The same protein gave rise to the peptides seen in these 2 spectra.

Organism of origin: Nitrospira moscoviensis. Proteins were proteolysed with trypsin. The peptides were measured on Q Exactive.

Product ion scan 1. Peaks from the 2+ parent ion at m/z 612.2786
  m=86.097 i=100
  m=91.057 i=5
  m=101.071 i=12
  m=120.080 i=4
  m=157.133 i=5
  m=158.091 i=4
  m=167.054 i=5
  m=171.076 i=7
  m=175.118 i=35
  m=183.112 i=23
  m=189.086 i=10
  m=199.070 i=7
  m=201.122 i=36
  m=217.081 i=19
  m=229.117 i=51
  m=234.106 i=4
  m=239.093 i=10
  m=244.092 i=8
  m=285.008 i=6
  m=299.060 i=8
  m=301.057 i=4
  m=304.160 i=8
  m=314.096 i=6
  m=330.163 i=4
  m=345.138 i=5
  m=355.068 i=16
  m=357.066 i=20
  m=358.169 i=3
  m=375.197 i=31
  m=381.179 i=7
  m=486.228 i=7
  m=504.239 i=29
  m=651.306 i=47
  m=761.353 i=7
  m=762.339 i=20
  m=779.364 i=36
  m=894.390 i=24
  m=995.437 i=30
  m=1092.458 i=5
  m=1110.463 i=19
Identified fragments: 175.12 y1+, 304.16 y2+, 375.20 y3+, 504.24 y4+, 651.31 y5+, 779.36 y6+, 894.39 y7+, 995.44 y8+, 1110.46 y9+, 229.12 b2+, 330.16 b3+, 158.09 y1-NH3+, 358.17 y3-NH3+, 486.23 y4-H2O+, 761.35 y6-H2O+, 762.34 y6-NH3+, 381.18 y6-H2O++, 1092.46 y9-H2O+, 201.12 a2+, 189.09 internal DT-CO, 199.07 internal DT-H2O, 217.08 internal DT, 244.09 internal DQ, 345.14 internal TDQ, 86.10 imm(L/I), 101.07 imm(Q), 120.08 imm(F)
Candidate: LDTDQFEAER
How sure: secure

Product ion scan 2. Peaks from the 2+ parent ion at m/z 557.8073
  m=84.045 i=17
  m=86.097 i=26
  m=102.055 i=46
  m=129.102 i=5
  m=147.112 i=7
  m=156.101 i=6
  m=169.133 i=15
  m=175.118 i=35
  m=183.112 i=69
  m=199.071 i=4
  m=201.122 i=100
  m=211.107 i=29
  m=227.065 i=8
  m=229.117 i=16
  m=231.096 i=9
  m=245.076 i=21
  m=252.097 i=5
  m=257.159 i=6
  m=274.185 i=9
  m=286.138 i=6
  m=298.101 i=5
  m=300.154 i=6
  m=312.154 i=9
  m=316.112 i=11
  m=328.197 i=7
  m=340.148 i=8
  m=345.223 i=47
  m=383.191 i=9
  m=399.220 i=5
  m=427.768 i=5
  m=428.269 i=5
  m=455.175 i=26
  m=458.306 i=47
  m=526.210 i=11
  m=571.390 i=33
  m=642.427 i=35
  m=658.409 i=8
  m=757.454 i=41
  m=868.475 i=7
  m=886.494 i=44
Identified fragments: 175.12 y1+, 274.19 y2+, 345.22 y3+, 458.31 y4+, 571.39 y5+, 642.43 y6+, 757.45 y7+, 886.49 y8+, 229.12 b2+, 257.16 y2-NH3+, 328.20 y3-NH3+, 211.11 b2-H2O+, 340.15 b3-H2O+, 455.18 b4-H2O+, 526.21 b5-H2O+, 102.06 a1+, 201.12 a2+, 227.07 internal ED-H2O, 245.08 internal ED, 298.10 internal EDA-H2O, 300.15 internal DAL, 316.11 internal EDA, 84.05 imm(E-H2O), 86.10 imm(L/I)
Candidate: EVEDALIAVR
How sure: secure

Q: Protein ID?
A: RND efflux system, outer membrane factor lipoprotein (ttgC, A0A0K2G6B8).

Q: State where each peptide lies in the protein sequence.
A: LDTDQFEAER (219-228), EVEDALIAVR (383-392).

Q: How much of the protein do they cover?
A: 4% of the sequence (20 out of 478 residues).